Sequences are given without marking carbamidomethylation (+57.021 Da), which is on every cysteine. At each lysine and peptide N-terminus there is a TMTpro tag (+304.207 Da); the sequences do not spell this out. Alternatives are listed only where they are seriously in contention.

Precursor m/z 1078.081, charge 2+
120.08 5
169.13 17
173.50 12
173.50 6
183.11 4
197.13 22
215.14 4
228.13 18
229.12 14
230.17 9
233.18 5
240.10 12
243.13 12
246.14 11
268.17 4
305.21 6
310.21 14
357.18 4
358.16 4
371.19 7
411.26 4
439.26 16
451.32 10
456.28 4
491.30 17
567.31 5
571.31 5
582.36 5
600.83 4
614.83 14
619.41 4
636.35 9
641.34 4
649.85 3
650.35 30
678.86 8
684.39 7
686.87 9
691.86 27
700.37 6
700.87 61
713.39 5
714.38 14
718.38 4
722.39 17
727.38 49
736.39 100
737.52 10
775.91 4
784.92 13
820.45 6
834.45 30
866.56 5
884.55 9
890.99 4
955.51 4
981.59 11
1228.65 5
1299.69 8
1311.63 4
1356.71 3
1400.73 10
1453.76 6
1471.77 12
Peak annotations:
246.14  y2 +QV
684.39  y6
737.52  b1 +K
866.56  b2 +E
981.59  b3 +D
1228.65  b5 +CS
1299.69  b6 +A
1400.73  b7 +T
700.87  b7(2+)
1471.77  b8 +A
736.39  b8(2+)
784.92  b9(2+) +P
834.45  b10(2+) +V
890.99  b11(2+) +L
955.51  b12(2+) +E
228.13  y2-H2O
229.12  y2-NH3
357.18  y3-H2O
358.16  y3-NH3
691.86  b7-H2O(2+)
1453.76  b8-H2O
727.38  b8-H2O(2+)
775.91  b9-H2O(2+)
169.13  internal-PV-CO
197.13  internal-PV
215.14  internal-LE-CO
243.13  internal-LE
268.17  internal-APV
310.21  internal-PVL
371.19  internal-LEQ
439.26  internal-PVLE
567.31  internal-PVLEQ
305.21  cleaved tag
Likeliest peptide: KEDCSATAPVLEQV, probability 0.99
Modified residues: only the fixed ones
Formula: C80[13C]14H157N19[15N]4O31S
Calculated mass: 2154.1488 Da
Explained intensity: 67%
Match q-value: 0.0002
Taxon: Rattus norvegicus
Neutral mass: 2154.147 Da
Order taken from the database: C4-S5, Q13-V14

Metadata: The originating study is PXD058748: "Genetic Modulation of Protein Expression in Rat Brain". In terms of species, the sample is from Rattus norvegicus. The sample: material: whole brain. Proteolytic enzyme: trypsin. MS/MS on Orbitrap Fusion, fragmentation by HCD.